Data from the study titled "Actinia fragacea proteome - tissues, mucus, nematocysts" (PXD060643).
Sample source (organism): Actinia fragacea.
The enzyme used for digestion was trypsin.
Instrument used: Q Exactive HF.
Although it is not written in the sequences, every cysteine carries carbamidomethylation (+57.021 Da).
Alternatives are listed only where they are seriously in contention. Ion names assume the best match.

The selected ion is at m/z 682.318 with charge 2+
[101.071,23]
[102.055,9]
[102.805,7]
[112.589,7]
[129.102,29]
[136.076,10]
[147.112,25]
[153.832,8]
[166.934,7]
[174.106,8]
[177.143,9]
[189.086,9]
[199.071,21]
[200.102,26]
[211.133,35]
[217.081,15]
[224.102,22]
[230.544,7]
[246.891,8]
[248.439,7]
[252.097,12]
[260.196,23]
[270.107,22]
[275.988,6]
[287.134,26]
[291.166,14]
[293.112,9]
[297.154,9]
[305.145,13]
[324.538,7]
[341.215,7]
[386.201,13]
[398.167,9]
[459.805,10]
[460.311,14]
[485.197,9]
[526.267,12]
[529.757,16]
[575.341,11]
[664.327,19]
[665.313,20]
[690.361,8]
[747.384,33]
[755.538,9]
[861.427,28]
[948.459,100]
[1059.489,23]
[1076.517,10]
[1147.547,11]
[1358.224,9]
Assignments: 147.112 [y1]; 260.196 [y2]; 460.311 [y4]; 575.341 [y5]; 690.361 [y6]; 747.384 [y7]; 861.427 [y8]; 948.459 [y9]; 1076.517 [y10]; 1147.547 [y11]; 217.081 [b2]; 129.102 [y1-18]; 1059.489 [y10-17]; 529.757 [y10-18(2+)]; 199.071 [b2-18]; 270.107 [b3-18]; 398.167 [b4-18]; 485.197 [b5-18]; 102.055 [a1]; 189.086 [a2]; 200.102 [int(AQ)]; 287.134 [int(SAQ)]; 101.071 [immonium Q]
Likeliest peptide: ESAQSNGDDTVLK
Confidence in the match: 99%
Also possible: none
Mods: none
Bond coverage: 10 of 12
Source protein: Importin-5-like (LOC116307197, A0A6P8J111)
Residues: 227-239
Measured neutral mass: 1362.621 Da